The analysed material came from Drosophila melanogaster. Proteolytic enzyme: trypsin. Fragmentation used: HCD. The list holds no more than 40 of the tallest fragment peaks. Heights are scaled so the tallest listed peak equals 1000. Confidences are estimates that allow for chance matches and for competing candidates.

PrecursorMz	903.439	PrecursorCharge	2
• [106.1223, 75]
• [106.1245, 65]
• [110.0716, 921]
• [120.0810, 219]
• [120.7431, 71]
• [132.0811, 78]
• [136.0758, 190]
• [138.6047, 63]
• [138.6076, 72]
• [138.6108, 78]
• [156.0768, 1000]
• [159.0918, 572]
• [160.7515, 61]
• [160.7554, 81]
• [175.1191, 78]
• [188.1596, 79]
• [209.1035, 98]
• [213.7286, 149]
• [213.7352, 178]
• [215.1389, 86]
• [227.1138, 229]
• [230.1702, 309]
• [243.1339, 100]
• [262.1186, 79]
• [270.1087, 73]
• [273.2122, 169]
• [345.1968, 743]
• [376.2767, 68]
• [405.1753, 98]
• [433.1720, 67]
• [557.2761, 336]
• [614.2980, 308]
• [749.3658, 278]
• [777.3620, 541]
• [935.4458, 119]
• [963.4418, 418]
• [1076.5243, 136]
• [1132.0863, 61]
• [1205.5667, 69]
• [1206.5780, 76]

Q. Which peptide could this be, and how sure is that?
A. (tmt)-DPDGYWIEIFNAH
Confidence in the match: secure, 99%

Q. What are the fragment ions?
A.
156.0768: y_1
227.1138: y_2
345.1968: b_1
557.2761: b_3
614.2980: b_4
777.3620: b_5
963.4418: b_6
1076.5243: b_7
1205.5667: b_8
209.1035: y_2-18
749.3658: a_5
935.4458: a_6
215.1389: int(IE-28)
243.1339: int(IE)
262.1186: int(FN)
270.1087: int(PDG)
433.1720: int(PDGY)
110.0716: Imm-H
120.0810: Imm-F
136.0758: Imm-Y
159.0918: Imm-W
230.1702: whole tag
1206.5780: b_8 iso1

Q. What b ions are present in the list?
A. b1, b3, b4, b5, b6, b7 and b8.

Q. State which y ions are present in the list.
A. y1 and y2.